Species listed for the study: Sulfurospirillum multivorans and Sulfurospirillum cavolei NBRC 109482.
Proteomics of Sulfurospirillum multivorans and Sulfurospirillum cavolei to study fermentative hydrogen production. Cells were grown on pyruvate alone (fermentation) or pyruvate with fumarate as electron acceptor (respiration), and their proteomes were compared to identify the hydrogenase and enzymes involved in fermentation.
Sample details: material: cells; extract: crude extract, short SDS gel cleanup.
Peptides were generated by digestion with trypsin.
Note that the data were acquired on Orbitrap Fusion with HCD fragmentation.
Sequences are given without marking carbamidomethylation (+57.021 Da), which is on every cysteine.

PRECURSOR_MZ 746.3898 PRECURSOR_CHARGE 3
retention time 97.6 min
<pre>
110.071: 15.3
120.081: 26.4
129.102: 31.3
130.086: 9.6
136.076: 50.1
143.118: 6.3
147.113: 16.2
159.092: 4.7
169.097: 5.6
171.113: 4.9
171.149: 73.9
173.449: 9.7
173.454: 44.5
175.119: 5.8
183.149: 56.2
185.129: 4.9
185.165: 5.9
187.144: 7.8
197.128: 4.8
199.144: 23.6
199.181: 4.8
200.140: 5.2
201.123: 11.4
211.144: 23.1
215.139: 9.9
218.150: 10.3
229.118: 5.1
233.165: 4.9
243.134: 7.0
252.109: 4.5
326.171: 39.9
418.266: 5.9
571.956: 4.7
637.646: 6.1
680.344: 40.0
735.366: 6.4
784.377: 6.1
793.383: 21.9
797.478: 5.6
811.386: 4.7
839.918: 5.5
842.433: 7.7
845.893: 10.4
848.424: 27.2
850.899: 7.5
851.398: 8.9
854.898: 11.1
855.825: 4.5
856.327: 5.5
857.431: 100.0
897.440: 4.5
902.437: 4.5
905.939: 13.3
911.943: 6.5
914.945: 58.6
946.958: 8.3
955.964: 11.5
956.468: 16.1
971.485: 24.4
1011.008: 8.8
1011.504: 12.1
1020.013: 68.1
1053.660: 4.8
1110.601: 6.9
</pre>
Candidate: VVPIDPLAYAWSENLLSIAK with a calcium ion in place of two protons (+37.947 Da); the site is not settled
Conf.: 40%
Next best: none of these 60%
Peaks accounted for: y1-H2O = 129.102; y1-NH3 = 130.086; imm. Y = 136.076; y1 = 147.113; imm. W = 159.092; a2 = 171.149; int PI-CO = 183.149; int LA = 185.129; int VP = 197.128; b2 = 199.144; y2-H2O = 200.140; y2-NH3 = 201.123; int PI = 211.144; y2 = 218.150; int ID = 229.118; int PID = 326.171; y4 = 418.266; y18³⁺ = 680.344; y15-H2O²⁺ = 848.424; y15²⁺ = 857.431; y16-H2O²⁺ = 905.939; y16²⁺ = 914.945; y17²⁺ = 971.485; y18-H2O²⁺ = 1011.008; y18-NH3²⁺ = 1011.504; y18²⁺ = 1020.013